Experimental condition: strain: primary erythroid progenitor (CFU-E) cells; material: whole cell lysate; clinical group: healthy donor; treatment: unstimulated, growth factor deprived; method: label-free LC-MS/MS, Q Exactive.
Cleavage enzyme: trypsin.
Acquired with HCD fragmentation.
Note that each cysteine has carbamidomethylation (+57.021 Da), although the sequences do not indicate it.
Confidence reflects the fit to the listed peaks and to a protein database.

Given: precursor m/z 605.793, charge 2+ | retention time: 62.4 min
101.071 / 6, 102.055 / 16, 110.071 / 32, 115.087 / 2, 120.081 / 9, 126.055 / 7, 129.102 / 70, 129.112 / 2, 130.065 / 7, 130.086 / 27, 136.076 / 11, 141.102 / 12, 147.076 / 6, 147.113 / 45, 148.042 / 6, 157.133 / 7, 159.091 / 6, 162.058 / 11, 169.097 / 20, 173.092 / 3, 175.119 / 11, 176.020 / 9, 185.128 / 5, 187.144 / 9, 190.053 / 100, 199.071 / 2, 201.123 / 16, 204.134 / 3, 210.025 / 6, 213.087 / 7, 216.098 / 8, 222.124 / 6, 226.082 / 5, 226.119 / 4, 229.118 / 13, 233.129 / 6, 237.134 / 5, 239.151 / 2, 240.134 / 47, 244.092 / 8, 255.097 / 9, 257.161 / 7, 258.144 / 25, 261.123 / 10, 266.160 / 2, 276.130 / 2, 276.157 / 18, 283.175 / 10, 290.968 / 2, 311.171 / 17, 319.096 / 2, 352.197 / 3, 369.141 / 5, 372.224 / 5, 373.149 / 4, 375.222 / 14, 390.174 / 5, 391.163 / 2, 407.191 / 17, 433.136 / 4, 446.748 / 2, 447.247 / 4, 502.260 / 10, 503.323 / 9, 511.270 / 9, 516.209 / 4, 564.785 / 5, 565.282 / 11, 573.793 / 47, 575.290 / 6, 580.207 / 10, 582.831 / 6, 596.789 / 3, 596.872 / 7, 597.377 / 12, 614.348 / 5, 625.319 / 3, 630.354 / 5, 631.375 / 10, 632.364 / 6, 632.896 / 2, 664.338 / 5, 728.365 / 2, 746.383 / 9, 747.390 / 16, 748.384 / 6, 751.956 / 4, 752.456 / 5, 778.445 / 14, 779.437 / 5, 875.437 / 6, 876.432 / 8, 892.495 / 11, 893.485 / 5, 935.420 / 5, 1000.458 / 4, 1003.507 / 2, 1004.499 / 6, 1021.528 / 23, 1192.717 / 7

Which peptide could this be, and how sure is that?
{"(ac)-M(ox)ENFQKVEK": 0.99}

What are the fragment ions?
- 101.071: imm. Q
- 102.055: imm. E
- 120.081: imm. F
- 129.102: y(1)-H2O
- 130.086: y(1)-NH3
- 147.113: y(1)
- 162.058: a(1)
- 190.053: b(1)
- 255.097: b(2)-CH4SO
- 258.144: y(2)-H2O
- 276.157: y(2)
- 319.096: b(2)
- 369.141: b(3)-CH4SO
- 373.149: int. ENF-H2O
- 375.222: y(3)
- 390.174: int. NFQ
- 391.163: int. ENF
- 433.136: b(3)
- 446.748: y(7)++
- 502.260: y(8)-H2O++
- 503.323: y(4)
- 511.270: y(8)++
- 516.209: b(4)-CH4SO
- 573.793: precursor-CH4SO++
- 580.207: b(4)
- 596.789: precursor-H2O++
- 614.348: y(5)-NH3
- 631.375: y(5)
- 778.445: y(6)
- 892.495: y(7)
- 935.420: b(7)
- 1003.507: y(8)-H2O
- 1004.499: y(8)-NH3
- 1021.528: y(8)

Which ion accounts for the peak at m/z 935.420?
m/z 935.420 corresponds to b(7), i.e. the first 7 residues (MENFQKV), charge 1+.

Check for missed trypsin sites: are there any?
The peptide has 1, after K6.

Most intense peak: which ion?
The peak at m/z 190.053 is b(1): the first residue (M), charge 1+.

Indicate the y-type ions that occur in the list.
y1, y2, y3, y4, y5, y6, y7 and y8.